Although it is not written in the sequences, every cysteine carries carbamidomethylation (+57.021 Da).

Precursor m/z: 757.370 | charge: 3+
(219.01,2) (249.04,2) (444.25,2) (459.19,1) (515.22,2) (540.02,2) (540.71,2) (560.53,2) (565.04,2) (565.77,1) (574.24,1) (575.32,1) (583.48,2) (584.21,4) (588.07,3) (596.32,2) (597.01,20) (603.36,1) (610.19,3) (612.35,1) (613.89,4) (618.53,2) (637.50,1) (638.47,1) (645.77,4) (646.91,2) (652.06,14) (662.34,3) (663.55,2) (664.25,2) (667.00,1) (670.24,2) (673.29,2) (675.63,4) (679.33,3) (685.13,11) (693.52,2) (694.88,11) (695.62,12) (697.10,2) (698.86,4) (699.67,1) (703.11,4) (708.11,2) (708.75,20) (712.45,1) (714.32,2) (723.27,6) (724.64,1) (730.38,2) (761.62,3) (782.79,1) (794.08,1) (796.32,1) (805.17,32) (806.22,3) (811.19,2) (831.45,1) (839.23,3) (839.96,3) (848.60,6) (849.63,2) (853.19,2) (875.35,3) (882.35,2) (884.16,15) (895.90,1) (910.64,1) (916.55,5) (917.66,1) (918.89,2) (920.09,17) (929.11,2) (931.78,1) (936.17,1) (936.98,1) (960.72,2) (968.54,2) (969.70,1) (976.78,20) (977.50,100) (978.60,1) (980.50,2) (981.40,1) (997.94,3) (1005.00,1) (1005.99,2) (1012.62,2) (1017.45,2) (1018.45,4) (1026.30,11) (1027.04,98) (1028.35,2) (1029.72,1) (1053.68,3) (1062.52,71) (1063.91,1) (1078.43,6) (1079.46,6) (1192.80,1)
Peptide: YISKNSDRDIPVGYSAADVAE
Conf.: 0.99
Mods: none
Formula: C98H152N26O36
Intensity explained: 36%
Cleavages seen: 9 of 20
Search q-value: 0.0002
Source protein: 1,3-beta-glucanosyltransferase gas5 (gas5, O13692)
Residues whose order the peaks leave open: Y1-S6, D7-I10, P11-V12, G13-Y14, A17-D18
Peak annotations: {"y7": 662.34, "y11": 1078.43, "b6": 693.52, "b10^2": 597.01, "b12^2": 694.88, "b14^2": 805.17, "b15^2": 848.60, "b16^2": 884.16, "b18^2": 976.78, "b18^3": 652.06, "b19^2": 1026.30, "b20^3": 708.75, "b20^2 or b9-17": 1062.52}

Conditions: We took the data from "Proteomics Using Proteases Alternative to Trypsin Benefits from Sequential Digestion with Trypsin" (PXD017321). The specimen is from Schizosaccharomyces pombe OY26. Experimental condition: strain: oy26; material: whole cell lysate; extract: in-gel digest with GluC. Proteolysis: Glu-C. Spectra from LTQ Orbitrap Elite, fragmentation method CID. Fragments were measured at unit resolution, so match them within 0.5 m/z.